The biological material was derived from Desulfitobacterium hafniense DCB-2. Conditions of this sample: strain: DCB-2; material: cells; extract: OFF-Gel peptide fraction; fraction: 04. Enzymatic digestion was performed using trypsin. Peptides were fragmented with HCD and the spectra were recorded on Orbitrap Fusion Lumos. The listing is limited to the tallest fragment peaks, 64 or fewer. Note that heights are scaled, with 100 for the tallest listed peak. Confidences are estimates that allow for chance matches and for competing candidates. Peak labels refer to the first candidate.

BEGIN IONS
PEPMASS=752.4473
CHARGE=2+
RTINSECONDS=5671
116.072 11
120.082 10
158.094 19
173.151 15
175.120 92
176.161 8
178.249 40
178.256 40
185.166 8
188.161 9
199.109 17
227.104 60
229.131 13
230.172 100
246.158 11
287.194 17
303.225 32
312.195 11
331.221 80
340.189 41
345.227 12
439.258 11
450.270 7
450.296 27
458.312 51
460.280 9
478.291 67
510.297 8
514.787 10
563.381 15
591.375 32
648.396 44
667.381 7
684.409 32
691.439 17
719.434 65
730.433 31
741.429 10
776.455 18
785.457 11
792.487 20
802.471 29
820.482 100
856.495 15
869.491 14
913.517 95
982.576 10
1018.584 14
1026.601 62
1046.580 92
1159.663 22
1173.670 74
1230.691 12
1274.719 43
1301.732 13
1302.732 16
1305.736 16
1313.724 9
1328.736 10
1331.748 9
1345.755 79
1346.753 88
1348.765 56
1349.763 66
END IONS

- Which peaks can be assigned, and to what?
  * 120.082 = imm F
* 158.094 = y1-NH3
* 175.120 = y1
* 199.109 = int(TP)
* 227.104 = int(PE)
* 229.131 = y2-NH3
* 230.172 = whole tag
* 246.158 = y2
* 303.225 = a1
* 331.221 = b1
* 340.189 = int(PEI)
* 345.227 = y3
* 439.258 = int(PEIV)
* 450.296 = a2
* 458.312 = y4
* 460.280 = b2-H2O
* 478.291 = b2
* 510.297 = int(PEIVA)
* 563.381 = a3
* 591.375 = b3
* 648.396 = b4
* 667.381 = y6-NH3
* 684.409 = y6
* 691.439 = a5
* 719.434 = b5
* 785.457 = y7
* 792.487 = a6
* 802.471 = b6-H2O
* 820.482 = b6
* 856.495 = y8
* 913.517 = y9
* 1018.584 = a8
* 1026.601 = y10
* 1046.580 = b8
* 1159.663 = b9
* 1173.670 = y11

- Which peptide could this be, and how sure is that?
  [TMT6plex]-TFLGATPEIVAR
Reliability: 99%
Also possible: none

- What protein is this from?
  isochorismate synthase (Dhaf_0469, B8FTY7), residues 190 to 201.

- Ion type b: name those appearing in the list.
  b1, b2, b3, b4, b5, b6, b8 and b9.

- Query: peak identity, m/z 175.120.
  The annotation at m/z 175.120 is y1, which stands for the last residue (R), charge 1+.

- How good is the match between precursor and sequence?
  Calculation gives m/z 752.4403, hence an error of +9.4 ppm.